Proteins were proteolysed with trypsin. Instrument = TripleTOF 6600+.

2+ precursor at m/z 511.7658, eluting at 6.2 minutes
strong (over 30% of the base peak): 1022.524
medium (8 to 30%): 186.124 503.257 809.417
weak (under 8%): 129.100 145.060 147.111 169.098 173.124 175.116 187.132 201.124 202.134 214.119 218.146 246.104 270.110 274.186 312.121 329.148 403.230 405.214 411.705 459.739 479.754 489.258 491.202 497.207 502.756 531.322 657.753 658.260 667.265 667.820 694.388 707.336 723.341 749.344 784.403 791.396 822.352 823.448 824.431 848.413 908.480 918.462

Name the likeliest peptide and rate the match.
NVDYKEVR
Match confidence: 0.99

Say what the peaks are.
mz,ion
175.116,y1 +R
274.186,y2 +V
403.230,y3 +E
531.322,y4 +K
694.388,y5 +Y
809.417,y6 +D
405.214,y6^2
908.480,y7 +V
214.119,b2 +NV
329.148,b3 +D
749.344,b6 +YKE
848.413,b7 +V
791.396,y6-18
312.121,b3-17
186.124,a2
502.756,precursor-18^2
503.257,precursor-17^2
1022.524,precursor

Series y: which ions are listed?
y1, y2, y3, y4, y5, y6 and y7.

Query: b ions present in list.
b2, b3, b6 and b7.